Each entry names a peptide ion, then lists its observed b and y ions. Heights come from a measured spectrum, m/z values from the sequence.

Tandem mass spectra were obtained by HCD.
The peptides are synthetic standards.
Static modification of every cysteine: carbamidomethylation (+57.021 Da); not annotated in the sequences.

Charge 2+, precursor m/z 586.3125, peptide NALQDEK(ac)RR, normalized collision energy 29
175.119/56.0 "y1"
186.087/65.0 "b2"
299.171/50.0 "b3"
315.688/100.0 "y4^2"
493.773/40.0 "y7^2"
501.326/24.0 "y3"
529.291/9.0 "y8^2"
542.257/15.0 "b5"
630.368/55.0 "y4"
997.506/31.0 "b8"

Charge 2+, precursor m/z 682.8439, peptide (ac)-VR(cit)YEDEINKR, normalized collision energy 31
175.119/16.0 "y1"
299.171/18.0 "b2"
303.214/4.0 "y2"
330.195/1.0 "y5^2"
387.709/5.0 "y6^2"
417.257/12.0 "y3"
452.230/11.0 "y7^2"
462.235/2.0 "b3"
530.341/13.0 "y4"
533.762/58.0 "y8^2"
612.304/13.0 "y9^2"
659.383/26.0 "y5"
774.410/41.0 "y6"
903.453/65.0 "y7"
1066.516/100.0 "y8"

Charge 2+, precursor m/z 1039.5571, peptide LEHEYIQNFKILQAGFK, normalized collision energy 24
147.113/2.0 "y1"
294.181/3.0 "y2"
351.203/19.0 "y3"
380.193/15.0 "b3"
422.240/23.0 "y4"
509.235/28.0 "b4"
550.298/18.0 "y5"
663.382/20.0 "y6"
672.299/29.0 "b5"
776.466/15.0 "y7"
785.383/33.0 "b6"
828.941/2.0 "b13^2"
849.964/10.0 "y14^2"
864.459/4.0 "b14^2"
892.970/8.0 "b15^2"
904.561/11.0 "y8"
913.441/16.0 "b7"
918.494/100.0 "y15^2"
966.504/32.0 "b16^2"
983.015/10.0 "y16^2"
1027.484/10.0 "b8"
1051.630/9.0 "y9"
1165.673/15.0 "y10"
1174.553/12.0 "b9"
1293.731/24.0 "y11"
1302.648/7.0 "b10"
1406.815/13.0 "y12"
1415.732/9.0 "b11"
1528.816/8.0 "b12"
1569.879/14.0 "y13"
1656.874/7.0 "b13"
1698.921/6.0 "y14"
1727.911/4.0 "b14"

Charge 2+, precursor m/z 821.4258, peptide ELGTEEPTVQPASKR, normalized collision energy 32
175.119/8.0 "y1"
243.134/5.0 "b2"
300.155/3.0 "b3"
303.214/2.0 "y2"
390.246/4.0 "y3"
401.203/3.0 "b4"
461.283/2.0 "y4"
492.285/14.0 "y9^2"
530.246/3.0 "b5"
556.807/2.0 "y10^2"
558.336/46.0 "y5"
621.328/1.0 "y11^2"
659.288/3.0 "b6"
671.852/1.0 "y12^2"
686.394/22.0 "y6"
700.362/5.0 "y13^2"
756.904/1.0 "y14^2"
785.463/7.0 "y7"
886.510/7.0 "y8"
983.563/100.0 "y9"
1112.606/20.0 "y10"
1241.648/13.0 "y11"
1342.696/2.0 "y12"
1399.718/6.0 "y13"